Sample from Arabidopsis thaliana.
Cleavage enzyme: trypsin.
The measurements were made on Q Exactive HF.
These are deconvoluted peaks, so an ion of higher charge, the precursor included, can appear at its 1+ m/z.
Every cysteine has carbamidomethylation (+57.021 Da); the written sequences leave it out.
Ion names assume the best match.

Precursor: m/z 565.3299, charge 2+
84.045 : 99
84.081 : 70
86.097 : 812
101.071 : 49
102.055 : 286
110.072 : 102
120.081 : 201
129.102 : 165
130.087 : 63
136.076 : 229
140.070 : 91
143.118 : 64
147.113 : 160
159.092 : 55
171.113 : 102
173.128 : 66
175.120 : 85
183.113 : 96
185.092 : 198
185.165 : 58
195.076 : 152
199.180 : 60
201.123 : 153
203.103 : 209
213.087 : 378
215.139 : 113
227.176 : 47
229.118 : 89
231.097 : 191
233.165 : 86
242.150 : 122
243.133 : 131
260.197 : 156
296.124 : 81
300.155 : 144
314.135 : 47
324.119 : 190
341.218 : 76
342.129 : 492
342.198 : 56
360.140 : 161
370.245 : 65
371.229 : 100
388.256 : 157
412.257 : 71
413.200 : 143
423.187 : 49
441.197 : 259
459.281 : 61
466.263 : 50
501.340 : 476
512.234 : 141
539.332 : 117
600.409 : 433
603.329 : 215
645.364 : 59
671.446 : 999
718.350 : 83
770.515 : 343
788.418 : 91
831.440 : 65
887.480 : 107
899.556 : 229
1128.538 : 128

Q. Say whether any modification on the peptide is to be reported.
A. The answer is no.

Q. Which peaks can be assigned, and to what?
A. 147.11 y1 | 260.20 y2 | 388.26 y3 | 501.34 y4 | 600.41 y5 | 671.45 y6 | 770.52 y7 | 899.56 y8 | 231.10 b2 | 360.14 b3 | 129.10 y1-H2O | 130.09 y1-NH3 | 370.25 y3-H2O | 371.23 y3-NH3 | 213.09 b2-H2O | 342.13 b3-H2O | 441.20 b4-H2O | 512.23 b5-H2O | 102.06 a1 | 203.10 a2 | 143.12 int VA-CO | 171.11 int VA | 201.12 int EV-CO | 229.12 int EV | 242.15 int LQ | 300.16 int EVA | 341.22 int VLQ | 412.26 int AVLQ | 84.05 immonium E-H2O | 84.08 immonium K-NH3 | 86.10 immonium L/I | 101.07 immonium Q

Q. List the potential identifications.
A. ETEVAVLQLK [confident]